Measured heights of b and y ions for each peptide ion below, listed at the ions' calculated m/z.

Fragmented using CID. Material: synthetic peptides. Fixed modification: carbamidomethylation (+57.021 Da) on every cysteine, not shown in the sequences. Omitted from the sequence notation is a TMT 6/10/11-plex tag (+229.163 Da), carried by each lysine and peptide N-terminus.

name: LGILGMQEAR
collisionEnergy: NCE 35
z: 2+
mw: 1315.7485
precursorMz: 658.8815
peakList:
  - {mz: 246.156, relInt: 500, annotation: "y2"}
  - {mz: 343.254, relInt: 270, annotation: "b1"}
  - {mz: 375.199, relInt: 30, annotation: "y3"}
  - {mz: 400.276, relInt: 220, annotation: "b2"}
  - {mz: 503.257, relInt: 40, annotation: "y4"}
  - {mz: 513.360, relInt: 480, annotation: "b3"}
  - {mz: 626.444, relInt: 430, annotation: "b4"}
  - {mz: 634.298, relInt: 60, annotation: "y5"}
  - {mz: 683.465, relInt: 260, annotation: "b5"}
  - {mz: 691.319, relInt: 340, annotation: "y6"}
  - {mz: 804.403, relInt: 490, annotation: "y7"}
  - {mz: 814.506, relInt: 240, annotation: "b6"}
  - {mz: 917.487, relInt: 110, annotation: "y8"}
  - {mz: 942.564, relInt: 220, annotation: "b7"}
  - {mz: 974.509, relInt: 740, annotation: "y9"}
  - {mz: 1071.607, relInt: 1000, annotation: "b8"}
  - {mz: 1142.644, relInt: 220, annotation: "b9"}

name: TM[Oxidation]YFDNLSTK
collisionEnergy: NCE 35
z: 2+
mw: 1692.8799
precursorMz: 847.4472
peakList:
  - {mz: 376.276, relInt: 286, annotation: "y1"}
  - {mz: 564.355, relInt: 286, annotation: "y3"}
  - {mz: 677.440, relInt: 143, annotation: "y4"}
  - {mz: 791.482, relInt: 1000, annotation: "y5"}
  - {mz: 903.412, relInt: 428, annotation: "b5"}
  - {mz: 906.509, relInt: 143, annotation: "y6"}
  - {mz: 1053.578, relInt: 143, annotation: "y7"}

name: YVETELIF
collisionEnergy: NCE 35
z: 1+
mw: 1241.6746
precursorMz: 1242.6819
peakList:
  - {mz: 393.234, relInt: 30, annotation: "b1"}
  - {mz: 492.302, relInt: 40, annotation: "b2"}
  - {mz: 621.345, relInt: 100, annotation: "b3"}
  - {mz: 722.392, relInt: 70, annotation: "b4"}
  - {mz: 850.456, relInt: 10, annotation: "y7"}
  - {mz: 851.435, relInt: 470, annotation: "b5"}
  - {mz: 964.519, relInt: 930, annotation: "b6"}
  - {mz: 1077.603, relInt: 1000, annotation: "b7"}

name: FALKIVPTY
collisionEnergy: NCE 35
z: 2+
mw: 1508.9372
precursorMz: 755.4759
peakList:
  - {mz: 283.129, relInt: 10, annotation: "y2"}
  - {mz: 377.239, relInt: 20, annotation: "b1"}
  - {mz: 380.182, relInt: 70, annotation: "y3"}
  - {mz: 448.276, relInt: 20, annotation: "b2"}
  - {mz: 459.812, relInt: 190, annotation: "b4 2+"}
  - {mz: 479.250, relInt: 10, annotation: "y4"}
  - {mz: 516.354, relInt: 470, annotation: "b5 2+"}
  - {mz: 561.360, relInt: 20, annotation: "b3"}
  - {mz: 565.889, relInt: 1000, annotation: "b6 2+"}
  - {mz: 614.415, relInt: 10, annotation: "b7 2+"}
  - {mz: 664.939, relInt: 90, annotation: "b8 2+"}
  - {mz: 918.618, relInt: 30, annotation: "b4"}
  - {mz: 949.592, relInt: 20, annotation: "y6"}
  - {mz: 1031.702, relInt: 70, annotation: "b5"}
  - {mz: 1062.676, relInt: 10, annotation: "y7"}
  - {mz: 1130.770, relInt: 270, annotation: "b6"}
  - {mz: 1133.713, relInt: 30, annotation: "y8"}

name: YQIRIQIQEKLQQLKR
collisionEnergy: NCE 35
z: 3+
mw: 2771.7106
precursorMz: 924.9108
peakList:
  - {mz: 393.234, relInt: 74, annotation: "b1"}
  - {mz: 516.314, relInt: 37, annotation: "b6 2+"}
  - {mz: 521.292, relInt: 167, annotation: "b2"}
  - {mz: 532.377, relInt: 37, annotation: "y2"}
  - {mz: 572.856, relInt: 37, annotation: "b7 2+"}
  - {mz: 634.376, relInt: 74, annotation: "b3"}
  - {mz: 636.885, relInt: 93, annotation: "b8 2+"}
  - {mz: 645.461, relInt: 56, annotation: "y3"}
  - {mz: 686.464, relInt: 481, annotation: "y7 2+"}
  - {mz: 701.406, relInt: 130, annotation: "b9 2+"}
  - {mz: 750.985, relInt: 56, annotation: "y8 2+"}
  - {mz: 773.519, relInt: 148, annotation: "y4"}
  - {mz: 790.477, relInt: 130, annotation: "b4"}
  - {mz: 815.014, relInt: 148, annotation: "y9 2+"}
  - {mz: 871.556, relInt: 333, annotation: "y10 2+"}
  - {mz: 880.035, relInt: 352, annotation: "b10 2+"}
  - {mz: 901.578, relInt: 130, annotation: "y5"}
  - {mz: 903.561, relInt: 130, annotation: "b5"}
  - {mz: 935.586, relInt: 74, annotation: "y11 2+"}
  - {mz: 936.577, relInt: 74, annotation: "b11 2+"}
  - {mz: 992.128, relInt: 278, annotation: "y12 2+"}
  - {mz: 1000.607, relInt: 93, annotation: "b12 2+"}
  - {mz: 1014.662, relInt: 167, annotation: "y6"}
  - {mz: 1031.620, relInt: 111, annotation: "b6"}
  - {mz: 1064.636, relInt: 241, annotation: "b13 2+"}
  - {mz: 1070.178, relInt: 74, annotation: "y13 2+"}
  - {mz: 1121.178, relInt: 130, annotation: "b14 2+"}
  - {mz: 1126.720, relInt: 74, annotation: "y14 2+"}
  - {mz: 1144.704, relInt: 74, annotation: "b7"}
  - {mz: 1190.750, relInt: 130, annotation: "y15 2+"}
  - {mz: 1272.763, relInt: 370, annotation: "b8"}
  - {mz: 1299.807, relInt: 1000, annotation: "b15 2+"}
  - {mz: 1371.920, relInt: 74, annotation: "y7"}
  - {mz: 1401.805, relInt: 241, annotation: "b9"}
  - {mz: 1500.963, relInt: 19, annotation: "y8"}
  - {mz: 1629.021, relInt: 19, annotation: "y9"}
  - {mz: 1742.105, relInt: 19, annotation: "y10"}

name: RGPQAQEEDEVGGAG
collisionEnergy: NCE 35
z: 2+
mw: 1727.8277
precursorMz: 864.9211
peakList:
  - {mz: 386.271, relInt: 10, annotation: "b1"}
  - {mz: 489.230, relInt: 20, annotation: "y6"}
  - {mz: 498.775, relInt: 40, annotation: "b7 2+"}
  - {mz: 540.346, relInt: 10, annotation: "b3"}
  - {mz: 563.296, relInt: 120, annotation: "b8 2+"}
  - {mz: 604.257, relInt: 10, annotation: "y7"}
  - {mz: 620.810, relInt: 1000, annotation: "b9 2+"}
  - {mz: 668.404, relInt: 30, annotation: "b4"}
  - {mz: 685.331, relInt: 240, annotation: "b10 2+"}
  - {mz: 733.300, relInt: 50, annotation: "y8"}
  - {mz: 734.865, relInt: 100, annotation: "b11 2+"}
  - {mz: 739.441, relInt: 20, annotation: "b5"}
  - {mz: 763.376, relInt: 70, annotation: "b12 2+"}
  - {mz: 791.887, relInt: 180, annotation: "b13 2+"}
  - {mz: 827.405, relInt: 150, annotation: "b14 2+"}
  - {mz: 996.542, relInt: 50, annotation: "b7"}
  - {mz: 1125.585, relInt: 50, annotation: "b8"}
  - {mz: 1240.612, relInt: 90, annotation: "b9"}
  - {mz: 1343.571, relInt: 10, annotation: "y14"}
  - {mz: 1369.655, relInt: 20, annotation: "b10"}

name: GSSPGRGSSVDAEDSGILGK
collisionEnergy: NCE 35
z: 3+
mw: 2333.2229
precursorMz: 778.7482
peakList:
  - {mz: 374.224, relInt: 20, annotation: "b2"}
  - {mz: 376.276, relInt: 30, annotation: "y1"}
  - {mz: 386.219, relInt: 40, annotation: "b6 2+"}
  - {mz: 433.297, relInt: 150, annotation: "y2"}
  - {mz: 461.256, relInt: 30, annotation: "b3"}
  - {mz: 501.762, relInt: 10, annotation: "b9 2+"}
  - {mz: 546.381, relInt: 170, annotation: "y3"}
  - {mz: 551.296, relInt: 20, annotation: "b10 2+"}
  - {mz: 559.816, relInt: 20, annotation: "y9 2+"}
  - {mz: 608.810, relInt: 1000, annotation: "b11 2+"}
  - {mz: 615.330, relInt: 10, annotation: "b5"}
  - {mz: 644.328, relInt: 50, annotation: "b12 2+"}
  - {mz: 659.465, relInt: 40, annotation: "y4"}
  - {mz: 708.849, relInt: 120, annotation: "b13 2+"}
  - {mz: 710.380, relInt: 10, annotation: "y12 2+"}
  - {mz: 716.487, relInt: 70, annotation: "y5"}
  - {mz: 753.896, relInt: 30, annotation: "y13 2+"}
  - {mz: 766.363, relInt: 230, annotation: "b14 2+"}
  - {mz: 803.519, relInt: 340, annotation: "y6"}
  - {mz: 809.879, relInt: 60, annotation: "b15 2+"}
  - {mz: 838.390, relInt: 90, annotation: "b16 2+"}
  - {mz: 860.457, relInt: 10, annotation: "y15 2+"}
  - {mz: 894.932, relInt: 160, annotation: "b17 2+"}
  - {mz: 918.546, relInt: 50, annotation: "y7"}
  - {mz: 937.495, relInt: 40, annotation: "y17 2+"}
  - {mz: 951.474, relInt: 180, annotation: "b18 2+"}
  - {mz: 979.984, relInt: 40, annotation: "b19 2+"}
  - {mz: 981.010, relInt: 20, annotation: "y18 2+"}
  - {mz: 1024.526, relInt: 20, annotation: "y19 2+"}
  - {mz: 1047.588, relInt: 20, annotation: "y8"}
  - {mz: 1101.585, relInt: 10, annotation: "b10"}
  - {mz: 1118.625, relInt: 310, annotation: "y9"}
  - {mz: 1216.612, relInt: 20, annotation: "b11"}
  - {mz: 1233.652, relInt: 10, annotation: "y10"}
  - {mz: 1531.719, relInt: 30, annotation: "b14"}

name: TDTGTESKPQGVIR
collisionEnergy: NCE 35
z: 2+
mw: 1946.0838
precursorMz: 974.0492
peakList:
  - {mz: 331.218, relInt: 30, annotation: "b1"}
  - {mz: 444.293, relInt: 40, annotation: "y4"}
  - {mz: 446.245, relInt: 330, annotation: "b2"}
  - {mz: 513.835, relInt: 40, annotation: "y7 2+"}
  - {mz: 547.292, relInt: 50, annotation: "b3"}
  - {mz: 557.351, relInt: 80, annotation: "y8 2+"}
  - {mz: 572.352, relInt: 10, annotation: "y5"}
  - {mz: 604.314, relInt: 30, annotation: "b4"}
  - {mz: 621.872, relInt: 20, annotation: "y9 2+"}
  - {mz: 639.851, relInt: 40, annotation: "b8 2+"}
  - {mz: 669.404, relInt: 390, annotation: "y6"}
  - {mz: 672.396, relInt: 20, annotation: "y10 2+"}
  - {mz: 688.377, relInt: 20, annotation: "b9 2+"}
  - {mz: 700.907, relInt: 50, annotation: "y11 2+"}
  - {mz: 705.362, relInt: 50, annotation: "b5"}
  - {mz: 751.430, relInt: 1000, annotation: "y12 2+"}
  - {mz: 752.406, relInt: 80, annotation: "b10 2+"}
  - {mz: 780.917, relInt: 120, annotation: "b11 2+"}
  - {mz: 808.944, relInt: 80, annotation: "y13 2+"}
  - {mz: 830.451, relInt: 190, annotation: "b12 2+"}
  - {mz: 834.404, relInt: 270, annotation: "b6"}
  - {mz: 886.993, relInt: 210, annotation: "b13 2+"}
  - {mz: 921.436, relInt: 80, annotation: "b7"}
  - {mz: 1026.662, relInt: 70, annotation: "y7"}
  - {mz: 1113.694, relInt: 410, annotation: "y8"}
  - {mz: 1242.737, relInt: 80, annotation: "y9"}
  - {mz: 1278.694, relInt: 190, annotation: "b8"}
  - {mz: 1343.784, relInt: 50, annotation: "y10"}
  - {mz: 1400.806, relInt: 110, annotation: "y11"}
  - {mz: 1501.854, relInt: 350, annotation: "y12"}
  - {mz: 1503.806, relInt: 50, annotation: "b10"}
  - {mz: 1560.827, relInt: 10, annotation: "b11"}
  - {mz: 1616.880, relInt: 70, annotation: "y13"}
  - {mz: 1659.895, relInt: 40, annotation: "b12"}
  - {mz: 1772.979, relInt: 120, annotation: "b13"}

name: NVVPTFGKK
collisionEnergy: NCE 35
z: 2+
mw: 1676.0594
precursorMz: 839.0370
peakList:
  - {mz: 344.213, relInt: 220, annotation: "b1"}
  - {mz: 376.276, relInt: 30, annotation: "y1"}
  - {mz: 443.282, relInt: 420, annotation: "b2"}
  - {mz: 542.350, relInt: 580, annotation: "b3"}
  - {mz: 568.366, relInt: 210, annotation: "y6 2+"}
  - {mz: 617.900, relInt: 200, annotation: "y7 2+"}
  - {mz: 651.403, relInt: 40, annotation: "b8 2+"}
  - {mz: 667.434, relInt: 30, annotation: "y8 2+"}
  - {mz: 733.534, relInt: 20, annotation: "y2"}
  - {mz: 740.450, relInt: 20, annotation: "b5"}
  - {mz: 790.555, relInt: 100, annotation: "y3"}
  - {mz: 887.519, relInt: 30, annotation: "b6"}
  - {mz: 937.624, relInt: 50, annotation: "y4"}
  - {mz: 1038.671, relInt: 30, annotation: "y5"}
  - {mz: 1135.724, relInt: 1000, annotation: "y6"}
  - {mz: 1234.792, relInt: 170, annotation: "y7"}
  - {mz: 1301.798, relInt: 20, annotation: "b8"}
  - {mz: 1333.861, relInt: 40, annotation: "y8"}

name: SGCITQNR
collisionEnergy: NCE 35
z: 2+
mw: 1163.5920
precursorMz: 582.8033
peakList:
  - {mz: 175.119, relInt: 110, annotation: "y1"}
  - {mz: 259.638, relInt: 20, annotation: "y4 2+"}
  - {mz: 289.162, relInt: 110, annotation: "y2"}
  - {mz: 316.180, relInt: 20, annotation: "y5 2+"}
  - {mz: 317.202, relInt: 220, annotation: "b1"}
  - {mz: 374.224, relInt: 360, annotation: "b2"}
  - {mz: 396.195, relInt: 20, annotation: "y6 2+"}
  - {mz: 417.220, relInt: 180, annotation: "y3"}
  - {mz: 424.706, relInt: 10, annotation: "y7 2+"}
  - {mz: 518.268, relInt: 250, annotation: "y4"}
  - {mz: 534.254, relInt: 720, annotation: "b3"}
  - {mz: 631.352, relInt: 150, annotation: "y5"}
  - {mz: 647.338, relInt: 1000, annotation: "b4"}
  - {mz: 748.386, relInt: 650, annotation: "b5"}
  - {mz: 791.383, relInt: 80, annotation: "y6"}
  - {mz: 848.404, relInt: 460, annotation: "y7"}
  - {mz: 876.445, relInt: 500, annotation: "b6"}
  - {mz: 990.488, relInt: 500, annotation: "b7"}